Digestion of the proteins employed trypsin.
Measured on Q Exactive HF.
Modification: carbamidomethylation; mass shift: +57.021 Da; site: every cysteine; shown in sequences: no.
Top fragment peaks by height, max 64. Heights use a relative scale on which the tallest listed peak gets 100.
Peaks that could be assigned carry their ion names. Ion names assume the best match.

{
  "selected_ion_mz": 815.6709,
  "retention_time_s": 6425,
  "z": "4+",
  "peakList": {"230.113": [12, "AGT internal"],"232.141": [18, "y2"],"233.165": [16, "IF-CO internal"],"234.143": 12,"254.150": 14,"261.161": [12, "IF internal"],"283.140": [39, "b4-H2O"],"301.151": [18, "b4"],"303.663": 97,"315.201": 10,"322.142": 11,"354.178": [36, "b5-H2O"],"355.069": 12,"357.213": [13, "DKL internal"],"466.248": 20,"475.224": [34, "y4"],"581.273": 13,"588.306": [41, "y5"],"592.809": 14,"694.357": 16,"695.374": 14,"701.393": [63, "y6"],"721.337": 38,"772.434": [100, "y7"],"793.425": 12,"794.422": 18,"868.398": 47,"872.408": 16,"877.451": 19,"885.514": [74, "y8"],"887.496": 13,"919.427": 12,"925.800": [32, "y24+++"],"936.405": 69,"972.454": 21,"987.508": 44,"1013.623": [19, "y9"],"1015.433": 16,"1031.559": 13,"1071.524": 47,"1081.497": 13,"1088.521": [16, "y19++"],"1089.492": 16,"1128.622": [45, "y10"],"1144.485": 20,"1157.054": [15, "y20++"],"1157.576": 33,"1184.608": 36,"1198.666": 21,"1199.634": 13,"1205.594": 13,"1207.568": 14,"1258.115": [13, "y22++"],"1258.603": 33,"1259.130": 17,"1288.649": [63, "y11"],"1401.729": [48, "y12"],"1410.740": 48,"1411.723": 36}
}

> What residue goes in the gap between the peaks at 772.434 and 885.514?
For a gap of 113.080, the match is leucine or isoleucine (L/I), with residue mass 113.084.

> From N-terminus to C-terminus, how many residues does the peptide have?
30 residues in total.

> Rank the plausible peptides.
AAGTAIFLTTHDMNEATLLCDKLALLNEGR
Assignment confidence: 0.90
Alternative assignments: none
Probable second peptide in the scan: EGLMTTIHAYTGDQMVLDGPHR (3+, m/z 814.73): y4 466.25, y5 581.27, y6 694.36, y7 793.43